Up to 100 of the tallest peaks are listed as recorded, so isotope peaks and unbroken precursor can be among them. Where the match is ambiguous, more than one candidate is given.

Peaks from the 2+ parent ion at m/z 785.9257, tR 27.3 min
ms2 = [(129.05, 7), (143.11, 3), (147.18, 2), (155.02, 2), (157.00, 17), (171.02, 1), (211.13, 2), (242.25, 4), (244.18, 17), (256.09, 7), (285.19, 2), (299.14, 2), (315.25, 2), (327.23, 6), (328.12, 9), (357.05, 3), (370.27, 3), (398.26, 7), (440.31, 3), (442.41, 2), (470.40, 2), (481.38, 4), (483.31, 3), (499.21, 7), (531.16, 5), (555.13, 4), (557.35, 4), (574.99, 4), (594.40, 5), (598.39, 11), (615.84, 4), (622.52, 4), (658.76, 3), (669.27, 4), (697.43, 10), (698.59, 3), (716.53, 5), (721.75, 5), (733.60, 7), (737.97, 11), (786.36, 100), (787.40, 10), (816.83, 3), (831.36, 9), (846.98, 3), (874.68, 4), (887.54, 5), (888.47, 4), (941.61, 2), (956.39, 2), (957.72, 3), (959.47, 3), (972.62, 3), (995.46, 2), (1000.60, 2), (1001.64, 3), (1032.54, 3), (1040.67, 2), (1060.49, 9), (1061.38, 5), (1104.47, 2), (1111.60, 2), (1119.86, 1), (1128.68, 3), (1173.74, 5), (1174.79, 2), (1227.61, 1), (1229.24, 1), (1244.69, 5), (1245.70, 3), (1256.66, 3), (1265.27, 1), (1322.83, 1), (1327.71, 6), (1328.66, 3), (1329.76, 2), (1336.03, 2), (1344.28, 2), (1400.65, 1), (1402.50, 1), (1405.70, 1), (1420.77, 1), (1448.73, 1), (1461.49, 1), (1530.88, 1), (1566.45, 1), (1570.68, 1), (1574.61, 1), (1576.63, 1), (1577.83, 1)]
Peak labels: 147.18 y1+, 244.18 y2+, 315.25 y3+, 831.36 y8+, 959.47 y9+, 1060.49 y10+, 1173.74 y11+, 1244.69 y12+, 143.11 b2+, 256.09 b3+, 327.23 b4+, 398.26 b5+, 1040.67 b11+, 1256.66 b13+, 1327.71 b14+, 129.05 y1-H2O+, 1227.61 y12-NH3+, 594.40 b7-H2O+, 299.14 a4+, 370.27 a5+, 483.31 a6+, 1061.38 y10+ 13C, 1174.79 y11+ 13C, 1245.70 y12+ 13C, 1328.66 b14+ 13C
Plausible peptides:
- AALAALTKGQDESAPK [very strong, 99%]
Theoretical neutral mass: 1569.8362 Da
Share of listed intensity explained: 28%
Bond coverage: 11 of 15
Protein: SEC23-interacting protein (Sec23ip, Q6NZC7)
Location: 714-729
Species: Mus musculus
Residues whose order the peaks leave open: G9-D11, E12-S13

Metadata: Sample: Mus musculus. Proteins were cut into peptides with trypsin. Instrument: Orbitrap Fusion; fragmentation: HCD. The fragment scans are low resolution (about ±0.5 m/z).